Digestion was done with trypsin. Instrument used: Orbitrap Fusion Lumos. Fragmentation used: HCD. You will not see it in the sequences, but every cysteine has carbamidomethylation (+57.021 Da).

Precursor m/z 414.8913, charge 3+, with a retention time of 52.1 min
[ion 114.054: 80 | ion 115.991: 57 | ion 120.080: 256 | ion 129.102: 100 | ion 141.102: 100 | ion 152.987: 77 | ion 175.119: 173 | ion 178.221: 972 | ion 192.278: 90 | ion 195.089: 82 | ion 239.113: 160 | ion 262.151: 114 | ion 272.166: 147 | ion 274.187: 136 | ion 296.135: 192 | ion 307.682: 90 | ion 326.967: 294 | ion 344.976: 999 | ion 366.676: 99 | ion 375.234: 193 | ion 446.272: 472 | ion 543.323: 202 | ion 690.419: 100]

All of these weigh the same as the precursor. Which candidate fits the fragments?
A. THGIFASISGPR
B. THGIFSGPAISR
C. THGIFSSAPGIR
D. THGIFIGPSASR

Choice B (THGIFSGPAISR).

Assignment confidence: 0.99
Assignments: 175.119 [y1 +R], 262.151 [y2 +S], 375.234 [y3 +I], 446.272 [y4 +A], 543.323 [y5 +P], 272.166 [y5++], 239.113 [b2 +TH], 296.135 [b3 +G], 120.080 [imm(F)]